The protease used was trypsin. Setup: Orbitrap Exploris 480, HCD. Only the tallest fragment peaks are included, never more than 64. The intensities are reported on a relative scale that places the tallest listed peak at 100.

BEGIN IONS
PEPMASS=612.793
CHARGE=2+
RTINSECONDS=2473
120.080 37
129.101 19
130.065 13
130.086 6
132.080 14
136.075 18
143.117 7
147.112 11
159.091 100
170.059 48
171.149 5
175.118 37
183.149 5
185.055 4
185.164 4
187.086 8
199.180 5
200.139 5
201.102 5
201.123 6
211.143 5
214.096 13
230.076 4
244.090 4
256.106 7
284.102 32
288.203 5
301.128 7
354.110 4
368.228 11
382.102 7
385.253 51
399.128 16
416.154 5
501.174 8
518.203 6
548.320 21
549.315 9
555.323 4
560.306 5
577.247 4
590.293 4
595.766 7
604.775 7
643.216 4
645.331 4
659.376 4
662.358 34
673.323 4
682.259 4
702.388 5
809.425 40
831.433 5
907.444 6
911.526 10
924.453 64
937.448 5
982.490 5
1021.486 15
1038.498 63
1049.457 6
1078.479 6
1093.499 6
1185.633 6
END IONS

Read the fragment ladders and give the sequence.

With m/z 612.793 and charge 2+, the precursor has a neutral mass of 1223.571 Da.

Starting from water plus a proton (19.018), the y series reads from the C-terminus:
y1 175.118: +156.100 = R
y2 288.203: +113.085 = L/I
y3 385.253: +97.050 = P
y4 548.320: +163.067 = Y
y5 662.358: +114.038 = N
y6 809.425: +147.067 = F
y7 924.453: +115.028 = D
y8 1038.498: +114.045 = N
MH+ minus the last y ion: 186.08 = W

b ladder (N-terminus first), start = proton (1.007):
b2 301.128: +300.121 = a gap, perhaps H + Y, or N + W
b3 416.154: +115.026 = D

WNDFNYPIR, calculated mass 1223.572 Da, is the peptide that was matched. Caveat: nothing in these steps tells L from I.

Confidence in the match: 99%
Peak annotations:
175.118	y1
288.203	y2
385.253	y3
548.320	y4
662.358	y5
809.425	y6
924.453	y7
1038.498	y8
301.128	b2
416.154	b3
368.228	y3-NH3
645.331	y5-NH3
284.102	b2-NH3
399.128	b3-NH3
183.149	internal-PI-CO
211.143	internal-PI
230.076	internal-ND
120.080	Imm-F
136.075	Imm-Y
159.091	Imm-W